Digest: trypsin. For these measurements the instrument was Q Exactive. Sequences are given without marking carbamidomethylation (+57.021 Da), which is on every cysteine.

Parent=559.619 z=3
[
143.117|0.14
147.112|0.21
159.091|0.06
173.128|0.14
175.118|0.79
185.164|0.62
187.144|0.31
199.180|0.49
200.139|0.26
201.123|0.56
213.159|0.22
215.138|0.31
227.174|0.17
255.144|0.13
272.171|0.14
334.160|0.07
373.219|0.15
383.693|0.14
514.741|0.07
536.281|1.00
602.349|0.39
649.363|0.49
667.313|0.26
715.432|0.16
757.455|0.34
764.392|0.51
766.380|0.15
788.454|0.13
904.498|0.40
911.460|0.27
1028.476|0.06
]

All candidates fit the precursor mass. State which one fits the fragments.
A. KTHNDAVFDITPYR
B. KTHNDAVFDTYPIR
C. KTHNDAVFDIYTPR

C.

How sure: confident
Identified fragments: 536.281 y4, 175.118 y1, 764.392 y6, 649.363 y5, 911.460 y7, 667.313 b6, 766.380 b7, 373.219 y3, 383.693 b7^2, 272.171 y2, 255.144 y2-17, 334.160 b6^2, 514.741 b9^2, 1028.476 b9